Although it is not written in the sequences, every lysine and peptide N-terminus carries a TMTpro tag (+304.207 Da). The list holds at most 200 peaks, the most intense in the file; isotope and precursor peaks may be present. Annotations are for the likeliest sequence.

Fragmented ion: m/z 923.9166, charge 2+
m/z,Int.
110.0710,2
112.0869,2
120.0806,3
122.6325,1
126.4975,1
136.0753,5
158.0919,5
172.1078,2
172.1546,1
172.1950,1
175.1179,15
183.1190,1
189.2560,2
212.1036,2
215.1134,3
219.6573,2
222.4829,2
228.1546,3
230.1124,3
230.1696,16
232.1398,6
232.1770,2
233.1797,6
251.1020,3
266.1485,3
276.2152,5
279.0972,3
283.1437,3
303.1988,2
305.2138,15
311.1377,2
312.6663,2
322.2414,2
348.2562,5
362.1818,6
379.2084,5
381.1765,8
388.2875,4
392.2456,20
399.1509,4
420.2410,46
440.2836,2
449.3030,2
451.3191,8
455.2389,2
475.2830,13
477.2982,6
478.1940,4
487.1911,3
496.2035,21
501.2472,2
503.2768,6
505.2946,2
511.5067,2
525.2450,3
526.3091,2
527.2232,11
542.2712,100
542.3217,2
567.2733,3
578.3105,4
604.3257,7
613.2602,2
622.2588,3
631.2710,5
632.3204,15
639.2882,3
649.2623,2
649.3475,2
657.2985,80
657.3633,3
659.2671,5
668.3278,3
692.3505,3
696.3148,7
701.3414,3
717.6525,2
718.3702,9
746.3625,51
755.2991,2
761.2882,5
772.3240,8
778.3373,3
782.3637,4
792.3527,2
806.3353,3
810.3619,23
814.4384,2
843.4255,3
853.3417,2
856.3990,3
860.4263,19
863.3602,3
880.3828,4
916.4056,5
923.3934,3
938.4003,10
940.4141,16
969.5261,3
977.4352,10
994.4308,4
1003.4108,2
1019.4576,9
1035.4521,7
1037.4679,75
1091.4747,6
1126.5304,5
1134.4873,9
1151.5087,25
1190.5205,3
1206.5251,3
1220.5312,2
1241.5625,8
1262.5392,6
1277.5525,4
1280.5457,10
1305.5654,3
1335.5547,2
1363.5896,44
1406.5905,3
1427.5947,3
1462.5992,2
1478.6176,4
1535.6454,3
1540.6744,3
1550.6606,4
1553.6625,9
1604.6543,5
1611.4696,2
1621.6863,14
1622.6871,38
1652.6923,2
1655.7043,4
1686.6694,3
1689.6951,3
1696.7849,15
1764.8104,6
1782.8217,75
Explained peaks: 112.0869 [immonium R-NH3]; 120.0806 [immonium F]; 136.0753 [immonium Y]; 158.0919 [y1-NH3]; 175.1179 [y1]; 212.1036 [NP internal]; 215.1134 [y2-NH3]; 232.1398 [y2]; 251.1020 [DY-CO internal]; 266.1485 [PPA internal]; 279.0972 [DY internal]; 283.1437 [YF-CO internal]; 305.2138 [whole tag]; 311.1377 [YF internal]; 362.1818 [y3-NH3]; 379.2084 [y3]; 381.1765 [PPAD internal]; 392.2456 [a1]; 399.1509 [PADD internal]; 420.2410 [b1]; 496.2035 [PPADD internal]; 503.2768 [b2-CH4SO]; 525.2450 [y4-NH3]; 542.2712 [y4]; 567.2733 [b2]; 632.3204 [b3-CH4SO]; 639.2882 [y5-H2O]; 657.2985 [y5]; 659.2671 [PPADDY internal]; 668.3278 [a3]; 696.3148 [b3]; 746.3625 [b4-CH4SO]; 755.2991 [y6-NH3]; 772.3240 [y6]; 782.3637 [a4]; 792.3527 [b4-H2O]; 810.3619 [b4]; 940.4141 [y8]; 1019.4576 [y9-H2O]; 1037.4679 [y9]; 1126.5304 [b8-CH4SO]; 1134.4873 [y10-NH3]; 1151.5087 [y10]; 1190.5205 [b8]; 1241.5625 [b9-CH4SO]; 1262.5392 [y11-H2O]; 1280.5457 [y11]; 1305.5654 [b9]; 1363.5896 [y12-CH4SO]; 1427.5947 [y12]
Rank 1: DM[Oxidation]ENPPADDYFGR
How sure: firm, 99%
Theoretical neutral mass: 1845.8164 Da | Precursor error: +1.2 ppm | Backbone bonds with an ion: 11 of 12 | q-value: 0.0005 | From protein: Lipoma-preferred partner homolog (Lpp, Q8BFW7) | Protein positions: 404-416 | Protein's organism: Mus musculus | Cleavage: one end was not made by the enzyme | Residues the ladder does not order: P6-A7

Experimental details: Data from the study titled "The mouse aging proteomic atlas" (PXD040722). Species of origin: Mus musculus. Recorded for this sample: strain: C57BL/6J; genotype: wild type; mixed in run: ages 6, 15, 24 and 30 months. enzyme=trypsin. Instrument | Orbitrap Fusion Lumos.